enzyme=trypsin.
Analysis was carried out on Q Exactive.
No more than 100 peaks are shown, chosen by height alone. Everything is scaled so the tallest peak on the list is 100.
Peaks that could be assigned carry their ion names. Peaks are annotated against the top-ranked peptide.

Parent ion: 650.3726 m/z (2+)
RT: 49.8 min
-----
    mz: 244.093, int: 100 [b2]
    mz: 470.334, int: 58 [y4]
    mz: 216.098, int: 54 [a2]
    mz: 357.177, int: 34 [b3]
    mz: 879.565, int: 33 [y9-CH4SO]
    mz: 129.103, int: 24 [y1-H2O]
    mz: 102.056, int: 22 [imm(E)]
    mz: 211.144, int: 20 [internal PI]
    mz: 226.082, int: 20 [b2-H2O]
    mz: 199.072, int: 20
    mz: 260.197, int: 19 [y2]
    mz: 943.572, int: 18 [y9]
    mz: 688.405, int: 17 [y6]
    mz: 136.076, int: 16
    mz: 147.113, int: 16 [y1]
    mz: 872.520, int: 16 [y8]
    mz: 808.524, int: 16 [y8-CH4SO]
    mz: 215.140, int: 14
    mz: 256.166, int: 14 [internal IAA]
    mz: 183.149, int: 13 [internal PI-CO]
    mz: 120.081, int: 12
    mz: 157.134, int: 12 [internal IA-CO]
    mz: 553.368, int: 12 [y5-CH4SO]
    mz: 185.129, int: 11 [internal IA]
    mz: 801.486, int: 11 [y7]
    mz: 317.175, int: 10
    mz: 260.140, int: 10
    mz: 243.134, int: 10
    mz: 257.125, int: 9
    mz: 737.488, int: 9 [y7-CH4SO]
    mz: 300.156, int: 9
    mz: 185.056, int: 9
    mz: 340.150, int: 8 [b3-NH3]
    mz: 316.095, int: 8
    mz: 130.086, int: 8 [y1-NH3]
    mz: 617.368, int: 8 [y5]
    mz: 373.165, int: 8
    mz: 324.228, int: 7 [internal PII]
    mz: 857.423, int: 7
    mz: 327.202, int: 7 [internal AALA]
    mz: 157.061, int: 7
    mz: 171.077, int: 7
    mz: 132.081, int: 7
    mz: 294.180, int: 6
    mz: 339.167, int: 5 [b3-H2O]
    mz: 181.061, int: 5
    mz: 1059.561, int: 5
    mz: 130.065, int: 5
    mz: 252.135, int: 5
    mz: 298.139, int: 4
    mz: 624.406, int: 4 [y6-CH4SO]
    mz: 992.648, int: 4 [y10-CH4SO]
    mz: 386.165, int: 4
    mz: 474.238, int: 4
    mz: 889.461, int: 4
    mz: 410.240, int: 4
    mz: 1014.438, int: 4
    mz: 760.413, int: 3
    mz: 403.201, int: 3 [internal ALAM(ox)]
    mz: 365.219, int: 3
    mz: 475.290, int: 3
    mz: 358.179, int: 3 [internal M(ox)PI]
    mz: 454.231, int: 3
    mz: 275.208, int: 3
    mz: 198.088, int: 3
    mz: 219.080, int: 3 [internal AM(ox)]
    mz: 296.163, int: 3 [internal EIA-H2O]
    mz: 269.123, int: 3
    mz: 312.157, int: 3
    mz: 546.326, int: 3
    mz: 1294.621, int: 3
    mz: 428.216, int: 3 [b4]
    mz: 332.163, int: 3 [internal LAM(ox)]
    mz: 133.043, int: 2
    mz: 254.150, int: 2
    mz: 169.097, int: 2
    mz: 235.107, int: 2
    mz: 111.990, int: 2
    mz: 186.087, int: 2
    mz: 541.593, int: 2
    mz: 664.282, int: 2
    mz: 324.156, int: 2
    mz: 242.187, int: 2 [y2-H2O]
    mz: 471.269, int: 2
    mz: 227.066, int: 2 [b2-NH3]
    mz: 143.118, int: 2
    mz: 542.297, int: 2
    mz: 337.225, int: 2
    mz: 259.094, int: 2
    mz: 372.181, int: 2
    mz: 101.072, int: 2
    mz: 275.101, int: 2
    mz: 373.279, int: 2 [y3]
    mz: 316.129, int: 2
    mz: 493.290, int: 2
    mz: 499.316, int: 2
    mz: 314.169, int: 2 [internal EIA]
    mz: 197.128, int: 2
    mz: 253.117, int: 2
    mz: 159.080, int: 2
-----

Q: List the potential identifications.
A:
- NEIAALAM(ox)PIIK [almost certain, 99%]
Further peaks fit a co-eluting peptide: IEGLEDVASQLK (2+, m/z 651.35): 243.13 (b2), 300.16 (b3), 475.29 (y4), 546.33 (y5), 889.46 (y8), 1059.56 (y10)